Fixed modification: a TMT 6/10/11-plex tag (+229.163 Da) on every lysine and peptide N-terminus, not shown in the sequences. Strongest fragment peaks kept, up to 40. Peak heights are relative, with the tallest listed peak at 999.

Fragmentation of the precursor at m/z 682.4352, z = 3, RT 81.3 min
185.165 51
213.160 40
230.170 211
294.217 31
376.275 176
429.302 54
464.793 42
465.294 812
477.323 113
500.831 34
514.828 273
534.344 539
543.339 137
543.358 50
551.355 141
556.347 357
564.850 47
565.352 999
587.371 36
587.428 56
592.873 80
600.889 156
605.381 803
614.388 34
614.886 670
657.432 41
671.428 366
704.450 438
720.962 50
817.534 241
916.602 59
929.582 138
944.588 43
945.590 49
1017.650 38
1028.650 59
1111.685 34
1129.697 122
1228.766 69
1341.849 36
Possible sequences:
  KIGGDVTVLVAGTK - 0.99
Elemental formula: C84[13C]12H168N19[15N]3O25 | Theoretical neutral mass: 2044.2865 Da | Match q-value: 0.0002 | Organism: Drosophila melanogaster | Observed mass: 2044.284 Da
Assignments: 185.165 internal VL-28; 213.160 internal VL; 230.170 whole tag; 294.217 b(1)^2; 376.275 y(1); 465.294 b(5)^2; 477.323 y(2); 514.828 b(6)^2; 534.344 y(3); 556.347 b(7)-18^2; 565.352 b(7)^2; 587.371 y(4)-18; 587.428 b(1); 605.381 y(4); 614.886 b(8)^2; 671.428 b(9)^2; 704.450 y(5); 720.962 b(10)^2; 817.534 y(6); 916.602 y(7); 929.582 b(5); 1017.650 y(8); 1028.650 b(6); 1111.685 b(7)-18; 1129.697 b(7); 1228.766 b(8); 1341.849 b(9)

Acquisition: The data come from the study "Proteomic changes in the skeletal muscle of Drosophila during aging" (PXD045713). Sampled organism(s): Drosophila melanogaster. Recorded for this sample: run type: fraction series; strain: w1118; material: thorax (skeletal muscle), male; mixed conditions: age 1 week and 8 weeks; fraction: 10. Digestion was done with trypsin. These are HCD spectra acquired on Orbitrap Fusion.